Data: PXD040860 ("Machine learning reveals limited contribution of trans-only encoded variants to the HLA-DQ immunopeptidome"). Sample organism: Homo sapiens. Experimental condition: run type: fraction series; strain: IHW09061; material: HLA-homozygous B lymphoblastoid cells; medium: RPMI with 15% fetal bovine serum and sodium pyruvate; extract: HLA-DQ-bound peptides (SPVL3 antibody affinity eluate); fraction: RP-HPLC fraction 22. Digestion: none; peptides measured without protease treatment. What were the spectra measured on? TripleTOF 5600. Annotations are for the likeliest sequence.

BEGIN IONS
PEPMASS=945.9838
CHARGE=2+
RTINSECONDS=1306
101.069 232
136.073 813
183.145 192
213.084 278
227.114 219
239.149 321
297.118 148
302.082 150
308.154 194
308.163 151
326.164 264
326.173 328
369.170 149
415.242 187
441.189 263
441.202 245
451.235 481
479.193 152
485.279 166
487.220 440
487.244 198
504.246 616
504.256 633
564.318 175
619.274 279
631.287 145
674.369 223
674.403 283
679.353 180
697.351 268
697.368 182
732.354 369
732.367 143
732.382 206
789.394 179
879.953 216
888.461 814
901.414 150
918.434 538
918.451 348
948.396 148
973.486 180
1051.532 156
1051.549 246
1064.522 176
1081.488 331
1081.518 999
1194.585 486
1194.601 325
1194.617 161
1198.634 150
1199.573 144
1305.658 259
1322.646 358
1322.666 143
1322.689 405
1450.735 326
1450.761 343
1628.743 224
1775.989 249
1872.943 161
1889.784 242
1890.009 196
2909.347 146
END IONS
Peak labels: y4 at 504.256, y5 +D at 619.274, y6 +I at 732.367, y7 +W at 918.451, y8 +Y at 1081.518, y9 +L at 1194.585, y10 +Q at 1322.646, y11 +K at 1450.735, y14 2+ +PLD at 888.461, b2 +DP at 213.084, b3 +L at 326.173, b4 +D at 441.202, b6 +KQ at 697.351, b8 +LY at 973.486, b8 2+ at 487.244, b14 2+ at 879.953, y4-NH3 at 487.220, y7-NH3 at 901.414, y8-NH3 at 1064.522, y10-NH3 at 1305.658, b3-H2O at 308.163, b6-H2O at 679.353, int. LDKQ at 485.279, immonium Q at 101.069, immonium Y at 136.073
Rank 1: DPLDKQLYWIDSRQN
Reliability: near certain
PTMs: none
Intensity explained: 48%
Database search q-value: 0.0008
Species: Homo sapiens
Neutral mass: 1889.953 Da